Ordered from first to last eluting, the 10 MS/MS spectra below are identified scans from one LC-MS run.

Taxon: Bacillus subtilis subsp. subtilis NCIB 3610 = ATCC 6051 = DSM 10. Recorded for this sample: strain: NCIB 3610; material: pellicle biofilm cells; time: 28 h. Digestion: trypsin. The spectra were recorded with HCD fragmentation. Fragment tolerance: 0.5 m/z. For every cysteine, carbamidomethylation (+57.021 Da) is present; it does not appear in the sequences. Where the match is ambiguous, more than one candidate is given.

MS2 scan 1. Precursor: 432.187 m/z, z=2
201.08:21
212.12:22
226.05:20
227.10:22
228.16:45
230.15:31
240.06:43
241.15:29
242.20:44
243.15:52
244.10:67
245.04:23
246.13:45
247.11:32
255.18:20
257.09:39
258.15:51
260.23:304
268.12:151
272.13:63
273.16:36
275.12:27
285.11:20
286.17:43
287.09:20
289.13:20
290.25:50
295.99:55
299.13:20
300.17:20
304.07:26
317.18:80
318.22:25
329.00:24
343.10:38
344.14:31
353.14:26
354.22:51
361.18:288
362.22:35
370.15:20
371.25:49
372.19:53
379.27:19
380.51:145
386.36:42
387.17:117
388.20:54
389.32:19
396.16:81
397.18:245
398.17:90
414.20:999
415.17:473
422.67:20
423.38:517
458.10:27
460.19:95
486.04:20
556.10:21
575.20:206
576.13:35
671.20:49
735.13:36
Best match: QCDVADR (high)
Explained peaks:
201.08:21 (n/a)
212.12:22 (n/a)
226.05:20 (n/a)
227.10:22 (n/a)
228.16:45 (n/a)
230.15:31 (n/a)
240.06:43 (n/a)
241.15:29 (n/a)
242.20:44 (n/a)
243.15:52 (n/a)
244.10:67 (n/a)
245.04:23 (n/a)
246.13:45 (n/a)
247.11:32 (n/a)
255.18:20 (n/a)
257.09:39 (n/a)
258.15:51 (n/a)
260.23:304 (n/a)
268.12:151 (n/a)
272.13:63 (n/a)
273.16:36 (n/a)
275.12:27 (n/a)
285.11:20 (n/a)
286.17:43 (n/a)
287.09:20 (n/a)
289.13:20 (b2)
290.25:50 (y2)
295.99:55 (n/a)
299.13:20 (n/a)
300.17:20 (n/a)
304.07:26 (n/a)
317.18:80 (n/a)
318.22:25 (n/a)
329.00:24 (n/a)
343.10:38 (y3-H2O)
344.14:31 (n/a)
353.14:26 (n/a)
354.22:51 (n/a)
361.18:288 (y3)
362.22:35 (y3 isotope)
370.15:20 (n/a)
371.25:49 (n/a)
372.19:53 (n/a)
379.27:19 (n/a)
380.51:145 (n/a)
386.36:42 (n/a)
387.17:117 (b3-NH3)
388.20:54 (n/a)
389.32:19 (n/a)
396.16:81 (n/a)
397.18:245 (n/a)
398.17:90 (n/a)
414.20:999 (n/a)
415.17:473 (n/a)
422.67:20 (n/a)
423.38:517 (precursor-H2O 2+)
458.10:27 (n/a)
460.19:95 (y4)
486.04:20 (n/a)
556.10:21 (b5-H2O)
575.20:206 (y5)
576.13:35 (y5 isotope)
671.20:49 (b6-H2O)
735.13:36 (n/a)

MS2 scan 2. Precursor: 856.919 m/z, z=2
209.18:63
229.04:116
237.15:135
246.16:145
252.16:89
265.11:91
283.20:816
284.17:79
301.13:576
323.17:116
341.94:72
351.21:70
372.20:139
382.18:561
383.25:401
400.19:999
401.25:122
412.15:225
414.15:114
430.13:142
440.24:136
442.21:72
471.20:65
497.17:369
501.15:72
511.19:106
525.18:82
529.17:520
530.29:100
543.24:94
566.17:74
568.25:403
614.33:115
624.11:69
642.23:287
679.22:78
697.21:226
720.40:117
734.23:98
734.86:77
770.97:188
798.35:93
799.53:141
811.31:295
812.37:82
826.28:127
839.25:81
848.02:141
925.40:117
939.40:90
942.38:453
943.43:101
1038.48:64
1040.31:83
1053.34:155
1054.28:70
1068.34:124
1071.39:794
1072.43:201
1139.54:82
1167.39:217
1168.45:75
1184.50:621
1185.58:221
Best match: DGKVEIEMNEAGGHVK (high)
Explained peaks:
209.18:63 (n/a)
229.04:116 (y2-NH3)
237.15:135 (n/a)
246.16:145 (y2)
252.16:89 (n/a)
265.11:91 (n/a)
283.20:816 (n/a)
284.17:79 (n/a)
301.13:576 (b3)
323.17:116 (n/a)
341.94:72 (n/a)
351.21:70 (n/a)
372.20:139 (a4)
382.18:561 (b4-H2O)
383.25:401 (n/a)
400.19:999 (b4)
401.25:122 (b4 isotope)
412.15:225 (n/a)
414.15:114 (n/a)
430.13:142 (n/a)
440.24:136 (y4)
442.21:72 (n/a)
471.20:65 (n/a)
497.17:369 (y5)
501.15:72 (a5)
511.19:106 (b5-H2O)
525.18:82 (n/a)
529.17:520 (b5)
530.29:100 (b5 isotope)
543.24:94 (n/a)
566.17:74 (n/a)
568.25:403 (y6)
614.33:115 (a6)
624.11:69 (b6-H2O)
642.23:287 (b6)
679.22:78 (y7-H2O)
697.21:226 (y7)
720.40:117 (n/a)
734.23:98 (b14 2+)
734.86:77 (n/a)
770.97:188 (y14 2+)
798.35:93 (n/a)
799.53:141 (y15 2+)
811.31:295 (y8)
812.37:82 (y8 isotope)
826.28:127 (n/a)
839.25:81 (n/a)
848.02:141 (precursor-H2O 2+)
925.40:117 (n/a)
939.40:90 (n/a)
942.38:453 (y9)
943.43:101 (y9 isotope)
1038.48:64 (n/a)
1040.31:83 (n/a)
1053.34:155 (n/a)
1054.28:70 (n/a)
1068.34:124 (n/a)
1071.39:794 (y10)
1072.43:201 (y10 isotope)
1139.54:82 (n/a)
1167.39:217 (n/a)
1168.45:75 (n/a)
1184.50:621 (y11)
1185.58:221 (y11 isotope)

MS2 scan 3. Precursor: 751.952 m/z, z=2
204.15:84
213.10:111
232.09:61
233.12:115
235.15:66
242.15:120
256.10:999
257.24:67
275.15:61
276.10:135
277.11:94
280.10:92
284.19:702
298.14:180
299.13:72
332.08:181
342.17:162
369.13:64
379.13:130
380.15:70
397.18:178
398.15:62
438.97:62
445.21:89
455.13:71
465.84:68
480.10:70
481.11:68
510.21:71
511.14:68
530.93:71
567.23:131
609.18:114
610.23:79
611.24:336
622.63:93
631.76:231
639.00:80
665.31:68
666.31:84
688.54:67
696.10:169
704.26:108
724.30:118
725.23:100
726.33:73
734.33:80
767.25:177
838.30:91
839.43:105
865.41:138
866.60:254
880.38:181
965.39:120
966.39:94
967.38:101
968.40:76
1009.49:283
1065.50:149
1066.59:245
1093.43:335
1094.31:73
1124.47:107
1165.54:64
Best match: KIPVTVLSGYLGAGK (fairly high)
Explained peaks:
204.15:84 (y2)
213.10:111 (n/a)
232.09:61 (n/a)
233.12:115 (n/a)
235.15:66 (n/a)
242.15:120 (b2)
256.10:999 (n/a)
257.24:67 (n/a)
275.15:61 (y3)
276.10:135 (n/a)
277.11:94 (n/a)
280.10:92 (n/a)
284.19:702 (n/a)
298.14:180 (n/a)
299.13:72 (n/a)
332.08:181 (y4)
342.17:162 (n/a)
369.13:64 (n/a)
379.13:130 (n/a)
380.15:70 (n/a)
397.18:178 (n/a)
398.15:62 (n/a)
438.97:62 (n/a)
445.21:89 (y5)
455.13:71 (n/a)
465.84:68 (n/a)
480.10:70 (n/a)
481.11:68 (n/a)
510.21:71 (n/a)
511.14:68 (n/a)
530.93:71 (n/a)
567.23:131 (n/a)
609.18:114 (n/a)
610.23:79 (n/a)
611.24:336 (n/a)
622.63:93 (n/a)
631.76:231 (n/a)
639.00:80 (n/a)
665.31:68 (y7)
666.31:84 (n/a)
688.54:67 (n/a)
696.10:169 (n/a)
704.26:108 (n/a)
724.30:118 (n/a)
725.23:100 (n/a)
726.33:73 (n/a)
734.33:80 (b7-NH3 or y8-H2O)
767.25:177 (n/a)
838.30:91 (b8)
839.43:105 (n/a)
865.41:138 (y9)
866.60:254 (n/a)
880.38:181 (n/a)
965.39:120 (n/a)
966.39:94 (n/a)
967.38:101 (n/a)
968.40:76 (n/a)
1009.49:283 (n/a)
1065.50:149 (y11)
1066.59:245 (n/a)
1093.43:335 (n/a)
1094.31:73 (n/a)
1124.47:107 (n/a)
1165.54:64 (n/a)

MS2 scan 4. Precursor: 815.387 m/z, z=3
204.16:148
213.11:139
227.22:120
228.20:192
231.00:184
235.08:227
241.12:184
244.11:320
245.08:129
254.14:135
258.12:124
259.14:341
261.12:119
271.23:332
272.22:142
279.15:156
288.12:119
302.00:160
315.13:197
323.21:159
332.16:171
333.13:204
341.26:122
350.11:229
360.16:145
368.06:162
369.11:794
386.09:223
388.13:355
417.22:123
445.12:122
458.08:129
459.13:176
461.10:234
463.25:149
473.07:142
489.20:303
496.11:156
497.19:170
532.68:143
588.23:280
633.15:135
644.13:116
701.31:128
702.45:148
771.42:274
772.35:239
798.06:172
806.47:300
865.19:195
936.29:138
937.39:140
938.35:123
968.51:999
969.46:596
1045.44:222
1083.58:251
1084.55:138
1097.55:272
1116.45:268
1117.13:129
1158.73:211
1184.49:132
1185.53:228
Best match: EEFAQDYALISLQAHTMYEGK (fairly high)
Explained peaks:
204.16:148 (y2)
213.11:139 (n/a)
227.22:120 (n/a)
228.20:192 (n/a)
231.00:184 (a2)
235.08:227 (n/a)
241.12:184 (b2-H2O)
244.11:320 (n/a)
245.08:129 (n/a)
254.14:135 (n/a)
258.12:124 (n/a)
259.14:341 (b2)
261.12:119 (n/a)
271.23:332 (n/a)
272.22:142 (n/a)
279.15:156 (n/a)
288.12:119 (n/a)
302.00:160 (n/a)
315.13:197 (y3-H2O)
323.21:159 (n/a)
332.16:171 (n/a)
333.13:204 (y3)
341.26:122 (n/a)
350.11:229 (n/a)
360.16:145 (n/a)
368.06:162 (n/a)
369.11:794 (n/a)
386.09:223 (n/a)
388.13:355 (b3-H2O)
417.22:123 (n/a)
445.12:122 (n/a)
458.08:129 (n/a)
459.13:176 (b4-H2O)
461.10:234 (n/a)
463.25:149 (n/a)
473.07:142 (n/a)
489.20:303 (n/a)
496.11:156 (y4)
497.19:170 (n/a)
532.68:143 (n/a)
588.23:280 (b5-NH3)
633.15:135 (y11 2+)
644.13:116 (n/a)
701.31:128 (n/a)
702.45:148 (n/a)
771.42:274 (n/a)
772.35:239 (n/a)
798.06:172 (n/a)
806.47:300 (n/a)
865.19:195 (y7 or b7-H2O)
936.29:138 (y8 or b8-H2O)
937.39:140 (b8-NH3)
938.35:123 (n/a)
968.51:999 (n/a)
969.46:596 (n/a)
1045.44:222 (n/a)
1083.58:251 (n/a)
1084.55:138 (n/a)
1097.55:272 (n/a)
1116.45:268 (n/a)
1117.13:129 (n/a)
1158.73:211 (n/a)
1184.49:132 (n/a)
1185.53:228 (n/a)

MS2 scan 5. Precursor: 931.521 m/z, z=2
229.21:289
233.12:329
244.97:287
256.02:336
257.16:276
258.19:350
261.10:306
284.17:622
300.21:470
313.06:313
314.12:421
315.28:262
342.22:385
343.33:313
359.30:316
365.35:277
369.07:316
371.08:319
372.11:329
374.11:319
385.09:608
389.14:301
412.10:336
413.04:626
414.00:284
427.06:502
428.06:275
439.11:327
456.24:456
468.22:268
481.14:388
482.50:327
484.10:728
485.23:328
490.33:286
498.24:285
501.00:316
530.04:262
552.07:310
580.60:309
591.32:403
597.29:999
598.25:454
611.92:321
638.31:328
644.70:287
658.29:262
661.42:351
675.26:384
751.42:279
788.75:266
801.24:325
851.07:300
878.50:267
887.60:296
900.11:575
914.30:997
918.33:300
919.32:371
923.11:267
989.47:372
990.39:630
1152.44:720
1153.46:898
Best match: AIVEALLYAAGDEGLTKK (fairly high)
Explained peaks:
229.21:289 (n/a)
233.12:329 (n/a)
244.97:287 (n/a)
256.02:336 (a3)
257.16:276 (n/a)
258.19:350 (n/a)
261.10:306 (n/a)
284.17:622 (b3)
300.21:470 (n/a)
313.06:313 (n/a)
314.12:421 (n/a)
315.28:262 (n/a)
342.22:385 (n/a)
343.33:313 (n/a)
359.30:316 (n/a)
365.35:277 (n/a)
369.07:316 (n/a)
371.08:319 (n/a)
372.11:329 (n/a)
374.11:319 (n/a)
385.09:608 (n/a)
389.14:301 (n/a)
412.10:336 (n/a)
413.04:626 (b4)
414.00:284 (n/a)
427.06:502 (n/a)
428.06:275 (n/a)
439.11:327 (n/a)
456.24:456 (n/a)
468.22:268 (n/a)
481.14:388 (n/a)
482.50:327 (n/a)
484.10:728 (b5)
485.23:328 (n/a)
490.33:286 (n/a)
498.24:285 (n/a)
501.00:316 (n/a)
530.04:262 (n/a)
552.07:310 (n/a)
580.60:309 (n/a)
591.32:403 (n/a)
597.29:999 (b6)
598.25:454 (b6 isotope)
611.92:321 (n/a)
638.31:328 (n/a)
644.70:287 (n/a)
658.29:262 (y6-NH3)
661.42:351 (n/a)
675.26:384 (y6)
751.42:279 (n/a)
788.75:266 (n/a)
801.24:325 (n/a)
851.07:300 (n/a)
878.50:267 (n/a)
887.60:296 (n/a)
900.11:575 (n/a)
914.30:997 (n/a)
918.33:300 (y9)
919.32:371 (n/a)
923.11:267 (n/a)
989.47:372 (y10)
990.39:630 (n/a)
1152.44:720 (y11)
1153.46:898 (n/a)

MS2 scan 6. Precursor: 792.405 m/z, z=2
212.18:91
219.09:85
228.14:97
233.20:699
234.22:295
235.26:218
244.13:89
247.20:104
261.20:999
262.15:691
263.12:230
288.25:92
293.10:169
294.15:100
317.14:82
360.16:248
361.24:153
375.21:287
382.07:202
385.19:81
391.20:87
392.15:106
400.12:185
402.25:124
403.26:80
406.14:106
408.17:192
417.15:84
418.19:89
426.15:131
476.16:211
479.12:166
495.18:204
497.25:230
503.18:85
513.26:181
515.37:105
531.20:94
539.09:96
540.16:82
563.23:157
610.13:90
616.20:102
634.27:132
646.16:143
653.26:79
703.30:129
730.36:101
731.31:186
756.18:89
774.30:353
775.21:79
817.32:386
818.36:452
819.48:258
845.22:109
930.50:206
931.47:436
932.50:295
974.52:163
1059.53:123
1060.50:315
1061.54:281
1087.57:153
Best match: [Gln->pyro-Glu]-QVNTALEAAAQLSER (fairly high)
Explained peaks:
212.18:91 (n/a)
219.09:85 (n/a)
228.14:97 (n/a)
233.20:699 (n/a)
234.22:295 (n/a)
235.26:218 (n/a)
244.13:89 (n/a)
247.20:104 (n/a)
261.20:999 (n/a)
262.15:691 (n/a)
263.12:230 (n/a)
288.25:92 (n/a)
293.10:169 (n/a)
294.15:100 (n/a)
317.14:82 (n/a)
360.16:248 (n/a)
361.24:153 (n/a)
375.21:287 (n/a)
382.07:202 (n/a)
385.19:81 (n/a)
391.20:87 (y3)
392.15:106 (n/a)
400.12:185 (n/a)
402.25:124 (n/a)
403.26:80 (n/a)
406.14:106 (n/a)
408.17:192 (b4-H2O)
417.15:84 (n/a)
418.19:89 (n/a)
426.15:131 (b4)
476.16:211 (n/a)
479.12:166 (n/a)
495.18:204 (n/a)
497.25:230 (b5)
503.18:85 (n/a)
513.26:181 (n/a)
515.37:105 (n/a)
531.20:94 (n/a)
539.09:96 (n/a)
540.16:82 (n/a)
563.23:157 (n/a)
610.13:90 (b6)
616.20:102 (n/a)
634.27:132 (n/a)
646.16:143 (n/a)
653.26:79 (n/a)
703.30:129 (y6)
730.36:101 (n/a)
731.31:186 (n/a)
756.18:89 (n/a)
774.30:353 (y7)
775.21:79 (y7 isotope)
817.32:386 (n/a)
818.36:452 (n/a)
819.48:258 (n/a)
845.22:109 (n/a)
930.50:206 (n/a)
931.47:436 (n/a)
932.50:295 (n/a)
974.52:163 (y9)
1059.53:123 (n/a)
1060.50:315 (n/a)
1061.54:281 (n/a)
1087.57:153 (y10)

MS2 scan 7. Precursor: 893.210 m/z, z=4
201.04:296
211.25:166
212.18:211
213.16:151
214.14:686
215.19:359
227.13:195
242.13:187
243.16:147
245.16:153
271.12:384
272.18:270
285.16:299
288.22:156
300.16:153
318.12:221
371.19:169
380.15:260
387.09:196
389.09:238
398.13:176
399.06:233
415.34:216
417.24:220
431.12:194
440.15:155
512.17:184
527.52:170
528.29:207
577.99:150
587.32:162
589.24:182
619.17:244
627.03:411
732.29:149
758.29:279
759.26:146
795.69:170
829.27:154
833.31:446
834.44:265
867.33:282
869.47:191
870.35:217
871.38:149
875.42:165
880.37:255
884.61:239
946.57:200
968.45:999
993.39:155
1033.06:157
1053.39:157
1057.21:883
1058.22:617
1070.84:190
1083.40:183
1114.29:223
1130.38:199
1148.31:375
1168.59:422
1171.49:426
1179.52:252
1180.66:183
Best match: HFITQMAEDGVDIPLIHQHAEQLITLSDLER (high)
Explained peaks:
201.04:296 (n/a)
211.25:166 (n/a)
212.18:211 (n/a)
213.16:151 (n/a)
214.14:686 (n/a)
215.19:359 (n/a)
227.13:195 (n/a)
242.13:187 (n/a)
243.16:147 (n/a)
245.16:153 (n/a)
271.12:384 (n/a)
272.18:270 (n/a)
285.16:299 (b2)
288.22:156 (n/a)
300.16:153 (n/a)
318.12:221 (n/a)
371.19:169 (n/a)
380.15:260 (b3-H2O)
387.09:196 (n/a)
389.09:238 (n/a)
398.13:176 (b3)
399.06:233 (n/a)
415.34:216 (b7 2+)
417.24:220 (y3 or y7 2+)
431.12:194 (n/a)
440.15:155 (n/a)
512.17:184 (n/a)
527.52:170 (n/a)
528.29:207 (n/a)
577.99:150 (n/a)
587.32:162 (n/a)
589.24:182 (n/a)
619.17:244 (y5)
627.03:411 (n/a)
732.29:149 (y6)
758.29:279 (b6)
759.26:146 (b6 isotope)
795.69:170 (n/a)
829.27:154 (b7)
833.31:446 (y7)
834.44:265 (n/a)
867.33:282 (n/a)
869.47:191 (n/a)
870.35:217 (n/a)
871.38:149 (n/a)
875.42:165 (n/a)
880.37:255 (n/a)
884.61:239 (n/a)
946.57:200 (n/a)
968.45:999 (n/a)
993.39:155 (n/a)
1033.06:157 (n/a)
1053.39:157 (n/a)
1057.21:883 (y18 2+)
1058.22:617 (n/a)
1070.84:190 (n/a)
1083.40:183 (n/a)
1114.29:223 (n/a)
1130.38:199 (b10)
1148.31:375 (n/a)
1168.59:422 (n/a)
1171.49:426 (y20 2+)
1179.52:252 (n/a)
1180.66:183 (n/a)

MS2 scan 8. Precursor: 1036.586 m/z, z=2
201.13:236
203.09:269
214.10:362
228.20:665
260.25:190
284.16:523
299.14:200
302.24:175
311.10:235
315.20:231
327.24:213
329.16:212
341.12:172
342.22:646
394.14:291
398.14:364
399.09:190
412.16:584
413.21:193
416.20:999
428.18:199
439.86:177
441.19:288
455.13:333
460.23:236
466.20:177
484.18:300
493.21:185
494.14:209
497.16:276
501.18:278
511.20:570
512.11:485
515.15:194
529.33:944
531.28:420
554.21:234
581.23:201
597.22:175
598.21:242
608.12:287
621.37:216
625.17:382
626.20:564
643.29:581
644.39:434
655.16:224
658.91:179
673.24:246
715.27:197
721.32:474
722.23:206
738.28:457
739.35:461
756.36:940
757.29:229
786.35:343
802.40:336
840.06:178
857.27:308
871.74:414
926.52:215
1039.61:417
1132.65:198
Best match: TTVNINIPSGSSVSAIASILK (high)
Explained peaks:
201.13:236 (n/a)
203.09:269 (b2)
214.10:362 (n/a)
228.20:665 (n/a)
260.25:190 (y2)
284.16:523 (b3-H2O)
299.14:200 (n/a)
302.24:175 (b3)
311.10:235 (n/a)
315.20:231 (n/a)
327.24:213 (n/a)
329.16:212 (n/a)
341.12:172 (n/a)
342.22:646 (n/a)
394.14:291 (n/a)
398.14:364 (b4-H2O)
399.09:190 (n/a)
412.16:584 (n/a)
413.21:193 (n/a)
416.20:999 (b4)
428.18:199 (n/a)
439.86:177 (n/a)
441.19:288 (n/a)
455.13:333 (n/a)
460.23:236 (y4)
466.20:177 (n/a)
484.18:300 (n/a)
493.21:185 (n/a)
494.14:209 (n/a)
497.16:276 (n/a)
501.18:278 (a5)
511.20:570 (b5-H2O)
512.11:485 (n/a)
515.15:194 (n/a)
529.33:944 (b5)
531.28:420 (y5)
554.21:234 (n/a)
581.23:201 (n/a)
597.22:175 (n/a)
598.21:242 (n/a)
608.12:287 (n/a)
621.37:216 (n/a)
625.17:382 (n/a)
626.20:564 (n/a)
643.29:581 (b6)
644.39:434 (y6)
655.16:224 (n/a)
658.91:179 (y14 2+)
673.24:246 (n/a)
715.27:197 (n/a)
721.32:474 (n/a)
722.23:206 (n/a)
738.28:457 (b7-H2O)
739.35:461 (b7-NH3)
756.36:940 (b7)
757.29:229 (b7 isotope)
786.35:343 (n/a)
802.40:336 (y8)
840.06:178 (n/a)
857.27:308 (n/a)
871.74:414 (n/a)
926.52:215 (n/a)
1039.61:417 (n/a)
1132.65:198 (y12)

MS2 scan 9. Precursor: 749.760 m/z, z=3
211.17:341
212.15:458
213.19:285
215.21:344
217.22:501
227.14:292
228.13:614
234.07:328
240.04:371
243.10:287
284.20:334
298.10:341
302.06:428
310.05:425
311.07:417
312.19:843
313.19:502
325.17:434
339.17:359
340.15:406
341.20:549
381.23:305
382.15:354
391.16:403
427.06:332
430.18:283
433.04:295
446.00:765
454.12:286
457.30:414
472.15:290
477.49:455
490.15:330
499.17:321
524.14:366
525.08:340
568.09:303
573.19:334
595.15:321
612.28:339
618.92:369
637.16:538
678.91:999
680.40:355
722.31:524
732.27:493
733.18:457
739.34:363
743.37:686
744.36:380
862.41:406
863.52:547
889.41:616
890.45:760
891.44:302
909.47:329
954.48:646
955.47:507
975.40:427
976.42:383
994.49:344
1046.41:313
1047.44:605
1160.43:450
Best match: LASLNILEDPLNPNPVTVLSK (fairly high)
Explained peaks:
211.17:341 (n/a)
212.15:458 (n/a)
213.19:285 (n/a)
215.21:344 (n/a)
217.22:501 (n/a)
227.14:292 (n/a)
228.13:614 (n/a)
234.07:328 (y2)
240.04:371 (n/a)
243.10:287 (n/a)
284.20:334 (n/a)
298.10:341 (n/a)
302.06:428 (n/a)
310.05:425 (n/a)
311.07:417 (n/a)
312.19:843 (n/a)
313.19:502 (n/a)
325.17:434 (n/a)
339.17:359 (n/a)
340.15:406 (n/a)
341.20:549 (n/a)
381.23:305 (n/a)
382.15:354 (n/a)
391.16:403 (n/a)
427.06:332 (n/a)
430.18:283 (n/a)
433.04:295 (n/a)
446.00:765 (y4)
454.12:286 (n/a)
457.30:414 (n/a)
472.15:290 (n/a)
477.49:455 (n/a)
490.15:330 (n/a)
499.17:321 (b5)
524.14:366 (n/a)
525.08:340 (n/a)
568.09:303 (n/a)
573.19:334 (n/a)
595.15:321 (n/a)
612.28:339 (b6)
618.92:369 (n/a)
637.16:538 (n/a)
678.91:999 (n/a)
680.40:355 (n/a)
722.31:524 (n/a)
732.27:493 (n/a)
733.18:457 (n/a)
739.34:363 (n/a)
743.37:686 (y7)
744.36:380 (y7 isotope)
862.41:406 (n/a)
863.52:547 (n/a)
889.41:616 (n/a)
890.45:760 (n/a)
891.44:302 (n/a)
909.47:329 (n/a)
954.48:646 (y9)
955.47:507 (n/a)
975.40:427 (n/a)
976.42:383 (n/a)
994.49:344 (n/a)
1046.41:313 (n/a)
1047.44:605 (n/a)
1160.43:450 (n/a)

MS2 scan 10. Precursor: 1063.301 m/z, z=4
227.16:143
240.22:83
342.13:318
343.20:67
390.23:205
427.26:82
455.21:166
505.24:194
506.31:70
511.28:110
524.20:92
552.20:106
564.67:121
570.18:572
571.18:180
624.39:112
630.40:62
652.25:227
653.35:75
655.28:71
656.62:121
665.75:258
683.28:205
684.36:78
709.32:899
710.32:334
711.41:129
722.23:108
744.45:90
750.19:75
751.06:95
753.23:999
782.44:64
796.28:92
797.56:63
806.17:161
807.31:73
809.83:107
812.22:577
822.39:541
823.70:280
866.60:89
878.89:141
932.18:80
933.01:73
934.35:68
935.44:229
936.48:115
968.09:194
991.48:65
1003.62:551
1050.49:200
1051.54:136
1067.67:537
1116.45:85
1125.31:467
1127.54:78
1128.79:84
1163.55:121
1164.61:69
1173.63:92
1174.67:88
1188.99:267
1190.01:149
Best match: KPTAILSATDEMALGIIHAAQDQGLSIPEDLDIIGFDNTR (high)
Explained peaks:
227.16:143 (n/a)
240.22:83 (n/a)
342.13:318 (n/a)
343.20:67 (n/a)
390.23:205 (y3)
427.26:82 (n/a)
455.21:166 (n/a)
505.24:194 (y4)
506.31:70 (y4 isotope)
511.28:110 (b5)
524.20:92 (n/a)
552.20:106 (n/a)
564.67:121 (n/a)
570.18:572 (n/a)
571.18:180 (n/a)
624.39:112 (b6)
630.40:62 (n/a)
652.25:227 (y5)
653.35:75 (y5 isotope)
655.28:71 (n/a)
656.62:121 (n/a)
665.75:258 (n/a)
683.28:205 (n/a)
684.36:78 (n/a)
709.32:899 (y6)
710.32:334 (y6 isotope)
711.41:129 (n/a)
722.23:108 (n/a)
744.45:90 (n/a)
750.19:75 (n/a)
751.06:95 (n/a)
753.23:999 (n/a)
782.44:64 (b8)
796.28:92 (n/a)
797.56:63 (n/a)
806.17:161 (n/a)
807.31:73 (n/a)
809.83:107 (n/a)
812.22:577 (n/a)
822.39:541 (y7)
823.70:280 (n/a)
866.60:89 (n/a)
878.89:141 (n/a)
932.18:80 (b18 2+)
933.01:73 (n/a)
934.35:68 (n/a)
935.44:229 (y8)
936.48:115 (y8 isotope)
968.09:194 (n/a)
991.48:65 (n/a)
1003.62:551 (n/a)
1050.49:200 (y9)
1051.54:136 (y9 isotope)
1067.67:537 (n/a)
1116.45:85 (n/a)
1125.31:467 (n/a)
1127.54:78 (b11)
1128.79:84 (n/a)
1163.55:121 (y10)
1164.61:69 (y10 isotope)
1173.63:92 (n/a)
1174.67:88 (n/a)
1188.99:267 (b23 2+)
1190.01:149 (n/a)